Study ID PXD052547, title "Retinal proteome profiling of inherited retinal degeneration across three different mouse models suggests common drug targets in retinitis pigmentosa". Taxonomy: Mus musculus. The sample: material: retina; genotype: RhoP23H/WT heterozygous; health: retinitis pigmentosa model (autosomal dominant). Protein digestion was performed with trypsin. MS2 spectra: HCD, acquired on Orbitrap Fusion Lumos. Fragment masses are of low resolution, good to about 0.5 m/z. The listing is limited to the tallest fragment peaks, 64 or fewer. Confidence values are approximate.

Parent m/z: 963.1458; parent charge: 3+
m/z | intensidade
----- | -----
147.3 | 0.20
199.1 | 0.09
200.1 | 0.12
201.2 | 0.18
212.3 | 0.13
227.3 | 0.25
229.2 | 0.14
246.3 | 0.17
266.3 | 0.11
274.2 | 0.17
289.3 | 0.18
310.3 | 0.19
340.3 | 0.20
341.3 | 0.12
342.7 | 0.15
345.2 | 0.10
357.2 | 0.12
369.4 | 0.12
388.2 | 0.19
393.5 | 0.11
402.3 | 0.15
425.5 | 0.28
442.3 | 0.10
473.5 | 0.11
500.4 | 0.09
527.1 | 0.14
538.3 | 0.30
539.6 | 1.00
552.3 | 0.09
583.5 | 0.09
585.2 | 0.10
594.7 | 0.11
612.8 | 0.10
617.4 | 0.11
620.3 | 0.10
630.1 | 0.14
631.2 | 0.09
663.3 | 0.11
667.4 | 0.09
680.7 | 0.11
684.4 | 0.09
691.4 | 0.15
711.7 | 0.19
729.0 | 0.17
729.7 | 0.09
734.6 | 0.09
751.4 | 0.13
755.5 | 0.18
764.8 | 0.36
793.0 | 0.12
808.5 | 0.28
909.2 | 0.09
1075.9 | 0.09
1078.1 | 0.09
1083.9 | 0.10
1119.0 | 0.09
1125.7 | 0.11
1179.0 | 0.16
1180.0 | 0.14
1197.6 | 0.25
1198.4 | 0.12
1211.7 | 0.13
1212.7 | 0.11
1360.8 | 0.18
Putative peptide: VN(deam)GEVPHLDLDGLPEIIC(cam)C(cam)SEPPVVK
Posterior probability: 85%
PTMs: deamidation on N2, carbamidomethylation on C18 and carbamidomethylation on C19; Elemental formula: C126H203N31O42S2; Mass error: +0.4 ppm; Explained intensity: 29%; Backbone bonds with an ion: 10 of 25; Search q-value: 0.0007; Protein: Band 4.1-like protein 2 (Epb41l2, O70318); Taxon: Mus musculus
Peak identities:
147.3 y1
246.3 y2
345.2 y3
442.3 y4
500.4 b5
538.3 b10++ or y9++
539.6 y5
729.7 b14++
734.6 b7
755.5 y7
764.8 y13++ or y20+++
1360.8 b13